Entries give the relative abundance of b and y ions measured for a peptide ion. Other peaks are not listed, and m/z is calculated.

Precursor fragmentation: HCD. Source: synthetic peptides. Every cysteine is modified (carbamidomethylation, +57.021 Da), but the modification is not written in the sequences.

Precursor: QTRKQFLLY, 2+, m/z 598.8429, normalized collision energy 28
182.081 34 y1
230.114 4 b2
295.165 69 y2
321.688 1 b5++
386.215 14 b3
395.222 7 b6++
408.249 3 y3
451.764 57 b7++
508.306 100 b8++
514.310 11 b4
534.814 3 y8++
555.318 1 y4
642.368 21 b5
789.437 27 b6
902.521 67 b7
967.572 3 y7
1015.605 13 b8
1068.620 1 y8

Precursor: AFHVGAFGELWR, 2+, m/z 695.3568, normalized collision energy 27
175.119 5 y1
219.113 1 b2
356.172 84 b3
361.198 2 y2
455.240 28 b4
474.282 4 y3
512.262 8 b5
583.299 9 b6
586.304 80 y10++
603.325 1 y4
659.838 8 y11++
660.346 16 y5
730.367 4 b7
807.415 14 y6
878.452 11 y7
916.431 2 b9
935.473 100 y8
1029.515 2 b10
1034.542 48 y9
1171.601 4 y10

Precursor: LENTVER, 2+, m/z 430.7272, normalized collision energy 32
175.119 26 y1
243.134 19 b2
304.162 10 y2
403.230 11 y3
504.278 17 y4
618.321 100 y5
747.363 44 y6

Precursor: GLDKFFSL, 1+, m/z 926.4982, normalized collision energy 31
171.113 12 b2
286.140 13 b3
414.235 30 b4
561.303 100 b5
641.366 16 y5
708.372 52 b6
756.393 10 y6
795.404 20 b7

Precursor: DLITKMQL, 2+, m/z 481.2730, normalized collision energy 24
132.102 41 y1
229.118 79 b2
342.202 15 b3
367.217 19 y6++
391.201 4 y3
519.296 8 y4
620.344 87 y5
702.385 3 b6
733.428 100 y6
830.444 10 b7

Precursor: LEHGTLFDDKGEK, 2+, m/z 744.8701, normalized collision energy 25
147.113 4 y1
243.134 1 b2
276.155 1 y2
333.177 8 y3
380.193 16 b3
437.214 2 b4
461.272 17 y4
538.262 6 b5
576.299 9 y5
623.807 100 y11++
651.346 9 b6
671.817 8 b12++
688.328 11 y12++
691.326 5 y6
798.414 3 b7
838.394 9 y7
913.441 6 b8
951.478 9 y8
1028.468 13 b9
1052.526 6 y9
1109.547 25 y10
1156.563 5 b10
1246.606 2 y11

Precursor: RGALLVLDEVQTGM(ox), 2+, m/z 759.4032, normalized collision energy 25
166.053 64 y1
223.075 64 y2
285.167 2 b3
324.122 100 y3
398.251 7 b4
452.181 41 y4
484.282 7 b9++
511.335 18 b5
533.816 8 b10++
551.249 9 y5
597.846 5 b11++
610.404 42 b6
648.370 16 b12++
676.880 4 b13++
680.292 4 y6
723.488 27 b7
795.319 6 y7
838.515 16 b8
908.403 11 y8
967.557 27 b9
1007.471 5 y9
1066.625 56 b10
1120.555 2 y10
1194.684 71 b11
1295.732 28 b12
1352.753 16 b13

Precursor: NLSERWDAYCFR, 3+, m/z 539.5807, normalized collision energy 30
175.119 2 y1
228.134 5 b2
322.187 2 y2
323.144 2 y4++
482.218 8 y3
587.267 5 y8++
645.281 6 y4
651.788 10 y9++
695.304 100 y10++
716.318 7 y5
751.846 7 y11++
831.345 2 y6
1017.425 2 y7

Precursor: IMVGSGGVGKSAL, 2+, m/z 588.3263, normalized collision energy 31
132.102 16 y1
203.139 6 y2
245.132 100 b2
290.171 2 y3
344.200 11 b3
388.219 1 y9++
401.222 3 b4
418.266 6 y4
466.264 9 y11++
475.287 26 y5
487.260 2 b11++
522.779 2 b12++
531.784 5 y12++
574.356 5 y6
602.297 1 b7
631.377 7 y7
688.399 19 y8
701.365 10 b8
775.431 15 y9
832.452 61 y10
931.521 55 y11
973.514 2 b11
1044.551 4 b12
1062.561 6 y12